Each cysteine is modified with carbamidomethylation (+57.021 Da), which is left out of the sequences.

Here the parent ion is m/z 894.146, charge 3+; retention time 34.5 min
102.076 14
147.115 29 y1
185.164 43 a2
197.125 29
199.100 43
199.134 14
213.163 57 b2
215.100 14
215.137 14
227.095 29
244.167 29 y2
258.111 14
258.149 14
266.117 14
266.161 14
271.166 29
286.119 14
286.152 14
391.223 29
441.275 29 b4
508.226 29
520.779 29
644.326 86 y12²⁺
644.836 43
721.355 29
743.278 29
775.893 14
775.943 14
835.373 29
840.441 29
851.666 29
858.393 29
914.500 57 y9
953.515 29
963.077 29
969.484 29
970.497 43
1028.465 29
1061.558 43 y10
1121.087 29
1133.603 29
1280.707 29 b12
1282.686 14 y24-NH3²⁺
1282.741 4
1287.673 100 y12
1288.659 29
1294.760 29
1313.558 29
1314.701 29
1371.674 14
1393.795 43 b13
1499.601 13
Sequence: VILDPLSKPMDALPEFDASNGILPK
Confidence: 90%
Next best: -
PTMs: none
Theoretical neutral mass: 2679.4193 Da
Explained intensity: 37%
Cleavages seen: 8 of 24
Neutral mass: 2679.416 Da
Stretches of unproven order: V1-I2, L3-D4, P5-A12, P14-E15, D17-L23

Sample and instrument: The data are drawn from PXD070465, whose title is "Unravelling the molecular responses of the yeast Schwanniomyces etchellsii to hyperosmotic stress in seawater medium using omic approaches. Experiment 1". Cells lysed, protein cleaned on 1D SDS-PAGE gel, trypsin digestion; nanoLC C18, 45 min gradient, TripleTOF 6600plus in SWATH mode, spectral library from gel slices. The sample: organism: Schwanniomyces etchellsii; strain: CECT 11406; material: yeast cells. Enzyme used for proteolysis: trypsin. Recorded on TripleTOF 6600+.